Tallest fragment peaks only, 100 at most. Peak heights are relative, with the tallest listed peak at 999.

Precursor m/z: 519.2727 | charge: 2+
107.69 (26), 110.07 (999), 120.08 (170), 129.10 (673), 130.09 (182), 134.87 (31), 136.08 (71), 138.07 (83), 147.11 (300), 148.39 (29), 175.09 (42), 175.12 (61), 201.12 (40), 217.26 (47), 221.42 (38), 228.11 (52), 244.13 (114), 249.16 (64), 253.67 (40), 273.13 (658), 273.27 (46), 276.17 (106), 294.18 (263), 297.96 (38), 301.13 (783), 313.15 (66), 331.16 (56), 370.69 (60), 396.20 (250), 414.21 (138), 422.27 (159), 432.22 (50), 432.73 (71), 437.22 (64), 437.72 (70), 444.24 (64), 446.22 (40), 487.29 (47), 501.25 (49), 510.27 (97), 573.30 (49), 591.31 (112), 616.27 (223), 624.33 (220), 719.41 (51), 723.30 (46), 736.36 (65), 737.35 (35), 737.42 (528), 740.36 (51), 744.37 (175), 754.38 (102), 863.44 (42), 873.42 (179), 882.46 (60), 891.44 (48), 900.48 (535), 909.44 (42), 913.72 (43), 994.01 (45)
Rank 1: HYISDKFK
Match probability: 99%
Modified residues: none; Calculated monoisotopic mass: 1036.5342 Da; Precursor mass error: -3.2 ppm; Share of listed intensity explained: 83%; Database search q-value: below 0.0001; Protein match: isocitrate dehydrogenase (NADP(+)) (Fjoh_2180, A5FHV3); Location: 384-391; Protein's organism: Flavobacterium johnsoniae
Annotated peaks: {"110.07": "Imm-H", "120.08": "Imm-F", "129.10": "y1-H2O", "130.09": "y1-NH3", "136.08": "Imm-Y", "147.11": "y1", "201.12": "int IS", "244.13": "int DK", "273.13": "a2", "276.17": "y2-H2O", "294.18": "y2", "301.13": "b2", "313.15": "int SDK-H2O", "331.16": "int SDK", "396.20": "b3-H2O", "414.21": "b3", "422.27": "y3", "437.22": "b7-H2O^2", "437.72": "b7-H2O^2 M+1", "444.24": "int ISDK", "446.22": "b7^2", "501.25": "b4", "510.27": "prec-H2O^2", "616.27": "b5", "624.33": "y5", "719.41": "y6-H2O", "737.42": "y6", "744.37": "b6", "873.42": "b7-H2O", "882.46": "y7-H2O", "900.48": "y7"}

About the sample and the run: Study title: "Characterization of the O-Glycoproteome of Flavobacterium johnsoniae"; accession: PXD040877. The sample material stems from Flavobacterium johnsoniae UW101. The sample: strain: UW101; extract: SDS-PAGE gel bands, trypsin digest. The peptides result from digestion with trypsin. Source instrument: Orbitrap Fusion Lumos.